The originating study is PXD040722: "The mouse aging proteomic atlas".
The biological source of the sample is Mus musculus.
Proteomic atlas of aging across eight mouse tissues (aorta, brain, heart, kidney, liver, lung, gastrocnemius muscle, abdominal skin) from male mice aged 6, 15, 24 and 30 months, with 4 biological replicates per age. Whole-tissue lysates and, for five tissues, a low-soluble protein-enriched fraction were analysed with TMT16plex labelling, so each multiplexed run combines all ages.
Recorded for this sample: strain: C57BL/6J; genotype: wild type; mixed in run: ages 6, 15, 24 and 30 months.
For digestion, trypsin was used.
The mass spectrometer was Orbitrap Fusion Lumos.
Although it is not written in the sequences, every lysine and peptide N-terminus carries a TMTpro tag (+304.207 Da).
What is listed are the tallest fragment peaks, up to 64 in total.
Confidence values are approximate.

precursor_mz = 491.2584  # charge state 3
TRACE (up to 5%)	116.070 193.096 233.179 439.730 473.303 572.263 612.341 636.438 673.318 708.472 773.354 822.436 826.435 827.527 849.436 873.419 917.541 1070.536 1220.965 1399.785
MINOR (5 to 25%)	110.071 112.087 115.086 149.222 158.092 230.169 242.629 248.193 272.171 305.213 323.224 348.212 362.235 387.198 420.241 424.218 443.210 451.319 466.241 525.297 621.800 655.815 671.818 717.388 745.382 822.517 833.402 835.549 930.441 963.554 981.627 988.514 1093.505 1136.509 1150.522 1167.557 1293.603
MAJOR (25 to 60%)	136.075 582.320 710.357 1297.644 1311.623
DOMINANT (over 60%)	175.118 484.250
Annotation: 175.118 [y1]; 387.198 [y3]; 484.250 [y4]; 242.629 [y4++]; 362.235 [b1]; 525.297 [b2]; 582.320 [b3]; 745.382 [b4]; 988.514 [b6]; 1297.644 [b9]; 158.092 [y1-NH3]; 466.241 [y4-H2O]; 710.357 [y6-NH3]; 873.419 [y7-NH3]; 930.441 [y8-NH3]; 1093.505 [y9-NH3]; 717.388 [a4]; 112.087 [Imm-R-NH3]; 136.075 [Imm-Y]; 305.213 [cleaved tag]
Assignment: GYGYSRPPDR (confidence 99%)
Theoretical neutral mass: 1470.7540 Da; Precursor mass error: -0.4 ppm; Bond coverage: 7 of 9; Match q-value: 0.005; Protein match: Serine hydrolase BPHL (Bphl, Q8R164); Protein's organism: Mus musculus; Neutral mass: 1470.753 Da; Order not fixed by the main ion series: S5-R6, P8-D9